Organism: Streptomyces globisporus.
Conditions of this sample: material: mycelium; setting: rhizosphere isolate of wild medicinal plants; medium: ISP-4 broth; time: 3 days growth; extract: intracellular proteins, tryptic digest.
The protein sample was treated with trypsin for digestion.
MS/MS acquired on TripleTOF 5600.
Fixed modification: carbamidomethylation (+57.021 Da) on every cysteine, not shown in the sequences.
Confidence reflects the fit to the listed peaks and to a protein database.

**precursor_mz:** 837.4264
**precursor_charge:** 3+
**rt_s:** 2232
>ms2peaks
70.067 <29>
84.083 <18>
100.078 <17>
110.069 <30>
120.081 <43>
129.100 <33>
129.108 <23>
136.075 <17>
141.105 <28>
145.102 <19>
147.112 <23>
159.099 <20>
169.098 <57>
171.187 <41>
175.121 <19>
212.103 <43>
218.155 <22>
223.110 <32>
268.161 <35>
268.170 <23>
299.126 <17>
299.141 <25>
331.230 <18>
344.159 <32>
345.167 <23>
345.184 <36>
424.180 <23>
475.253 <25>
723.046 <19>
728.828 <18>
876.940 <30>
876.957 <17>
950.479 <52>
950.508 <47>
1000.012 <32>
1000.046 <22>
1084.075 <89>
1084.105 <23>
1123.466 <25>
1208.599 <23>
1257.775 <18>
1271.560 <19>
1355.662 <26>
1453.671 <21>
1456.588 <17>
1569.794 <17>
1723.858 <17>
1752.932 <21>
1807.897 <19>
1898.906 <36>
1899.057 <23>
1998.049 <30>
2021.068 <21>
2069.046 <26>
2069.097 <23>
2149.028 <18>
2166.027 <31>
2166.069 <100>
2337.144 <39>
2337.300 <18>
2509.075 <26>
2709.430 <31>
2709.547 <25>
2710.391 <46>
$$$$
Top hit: ATGNPAVFWLDETRAHDANLIAK (confidence 90%)
PTMs: none; Formula: C112H172N32O34; Share of listed intensity explained: 25%; Backbone bonds with an ion: 6 of 22; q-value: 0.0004
Peak labels: 70.07 -> immonium P, 110.07 -> immonium H, 120.08 -> immonium F, 147.11 -> y1, 212.10 -> b3-H2O, 331.23 -> y3, 344.16 -> b4, 424.18 -> b5-NH3, 876.96 -> y15++, 950.48 -> y16++, 1000.01 -> y17++, 1084.08 -> y19++, 1752.93 -> y15